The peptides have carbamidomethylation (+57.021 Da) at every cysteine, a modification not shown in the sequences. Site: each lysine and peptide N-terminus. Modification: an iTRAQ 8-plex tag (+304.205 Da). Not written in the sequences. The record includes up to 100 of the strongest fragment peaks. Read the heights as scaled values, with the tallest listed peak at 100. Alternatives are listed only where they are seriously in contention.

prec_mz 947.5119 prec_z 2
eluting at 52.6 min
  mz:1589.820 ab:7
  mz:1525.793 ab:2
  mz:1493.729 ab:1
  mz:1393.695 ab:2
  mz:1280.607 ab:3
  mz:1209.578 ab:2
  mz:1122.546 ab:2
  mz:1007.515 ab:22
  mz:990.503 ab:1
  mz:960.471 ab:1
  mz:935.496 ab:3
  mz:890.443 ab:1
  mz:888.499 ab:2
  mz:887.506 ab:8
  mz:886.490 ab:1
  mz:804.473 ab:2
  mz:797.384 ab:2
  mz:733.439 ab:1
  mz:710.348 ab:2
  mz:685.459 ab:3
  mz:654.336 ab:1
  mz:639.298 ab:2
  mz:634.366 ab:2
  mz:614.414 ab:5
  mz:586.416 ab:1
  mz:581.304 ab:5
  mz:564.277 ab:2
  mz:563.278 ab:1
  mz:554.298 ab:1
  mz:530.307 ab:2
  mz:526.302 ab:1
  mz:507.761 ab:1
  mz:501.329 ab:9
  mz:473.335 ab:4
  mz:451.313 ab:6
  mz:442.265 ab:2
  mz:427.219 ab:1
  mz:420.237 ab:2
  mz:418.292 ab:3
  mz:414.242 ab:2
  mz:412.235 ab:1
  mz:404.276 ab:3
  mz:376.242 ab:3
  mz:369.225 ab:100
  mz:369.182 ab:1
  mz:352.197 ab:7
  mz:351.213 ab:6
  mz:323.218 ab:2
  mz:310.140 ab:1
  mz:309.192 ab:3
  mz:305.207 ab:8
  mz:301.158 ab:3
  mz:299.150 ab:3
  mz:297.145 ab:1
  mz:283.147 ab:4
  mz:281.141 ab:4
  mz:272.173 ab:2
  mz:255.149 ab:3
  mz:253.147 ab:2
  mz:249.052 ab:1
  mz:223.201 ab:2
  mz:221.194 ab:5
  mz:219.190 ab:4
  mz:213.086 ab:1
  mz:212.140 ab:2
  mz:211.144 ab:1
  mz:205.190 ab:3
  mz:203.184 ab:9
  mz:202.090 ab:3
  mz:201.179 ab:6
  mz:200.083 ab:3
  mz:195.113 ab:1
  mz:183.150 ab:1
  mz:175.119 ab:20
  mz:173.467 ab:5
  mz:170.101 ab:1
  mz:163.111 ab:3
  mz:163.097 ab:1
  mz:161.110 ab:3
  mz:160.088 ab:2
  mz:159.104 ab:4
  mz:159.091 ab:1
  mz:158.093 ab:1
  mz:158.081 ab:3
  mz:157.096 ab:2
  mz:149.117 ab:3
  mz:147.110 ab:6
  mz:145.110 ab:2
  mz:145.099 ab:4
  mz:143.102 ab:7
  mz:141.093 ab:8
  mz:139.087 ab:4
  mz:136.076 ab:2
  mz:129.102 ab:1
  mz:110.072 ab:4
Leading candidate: PVLASDPLSEPDPPR (very high, 99%)
PTMs: only the fixed ones; Explained intensity: 55%; Bonds covered: 11 of 14; Observed mass: 1893.009 Da
Fragment ions: 175.119 y1, 272.173 y2, 369.225 y3, 581.304 y5, 710.348 y6, 797.384 y7, 1007.515 y9, 1122.546 y10, 1209.578 y11, 1280.607 y12, 1393.695 y13, 501.329 b2, 614.414 b3, 685.459 b4, 887.506 b6, 1525.793 b12, 158.093 y1-NH3, 255.149 y2-NH3, 351.213 y3-H2O, 352.197 y3-NH3, 564.277 y5-NH3, 990.503 y9-NH3, 473.335 a2, 586.416 a3, 183.150 internal PL-CO, 195.113 internal PP, 211.144 internal PL, 213.086 internal DP, 310.140 internal PDP, 427.219 internal PLSE, 639.298 internal PLSEPD

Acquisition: Species sampled: Sus scrofa domesticus. Sample details: run type: fraction series; strain: Duroc x Landrace x Large White crossbred; material: longissimus dorsi skeletal muscle; multiplexed diets: control (1.31% lysine), lysine deficiency (0.83% lysine), lysine rescue, pooled reference; fraction: 10. Digestion: trypsin. Acquisition details: instrument Orbitrap Fusion, fragmentation HCD.